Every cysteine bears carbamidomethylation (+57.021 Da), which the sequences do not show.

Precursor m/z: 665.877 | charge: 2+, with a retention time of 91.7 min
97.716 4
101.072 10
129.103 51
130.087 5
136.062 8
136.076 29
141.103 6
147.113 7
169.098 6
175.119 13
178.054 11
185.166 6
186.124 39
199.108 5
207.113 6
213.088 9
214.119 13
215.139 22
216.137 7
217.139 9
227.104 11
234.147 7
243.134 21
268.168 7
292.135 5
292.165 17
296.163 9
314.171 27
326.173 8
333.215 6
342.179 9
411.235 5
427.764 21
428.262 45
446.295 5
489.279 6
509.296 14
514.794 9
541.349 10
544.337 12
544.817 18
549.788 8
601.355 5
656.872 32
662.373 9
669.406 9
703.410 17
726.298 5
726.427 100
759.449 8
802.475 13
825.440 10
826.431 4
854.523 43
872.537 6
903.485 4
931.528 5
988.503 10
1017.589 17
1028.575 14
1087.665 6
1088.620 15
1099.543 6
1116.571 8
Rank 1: ELAYKGQIPGVR
Conf.: secure, 99%
Other possibilities: none
Modified residues: none
Chemical formula: C60H99N17O17
Backbone bonds with an ion: 9 of 11
Measured neutral mass: 1329.739 Da
Order not fixed by the main ion series: P9-V11
Annotation:
imm. Q: 101.072
imm. Y: 136.076
y1: 175.119
int KG: 186.124
a2: 215.139
b2: 243.134
int IPG: 268.168
int YK: 292.165
b3-18: 296.163
b3: 314.171
y4-17: 411.235
y8^2: 427.764
y4: 428.262
y9^2: 509.296
y5: 541.349
y10^2: 544.817
y11^2: 601.355
precursor-18^2: 656.872
y6: 669.406
y7: 726.427
y8: 854.523
b8: 903.485
y9: 1017.589
y10: 1088.620
Apparently also in the isolation window: NVQYYTDIVSK/2 at m/z 665.34, with y1 147.113, b2 214.119, y2 234.147, y3 333.215, b3 342.179, y4 446.295, y6 662.373, y7 825.440, y8 988.503

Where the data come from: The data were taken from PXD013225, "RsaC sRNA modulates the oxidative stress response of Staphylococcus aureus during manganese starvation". The biological material was derived from Staphylococcus aureus. Recorded for this sample: material: cytoplasmic proteins; method: label-free nanoLC-MS/MS. The protein sample was treated with trypsin for digestion.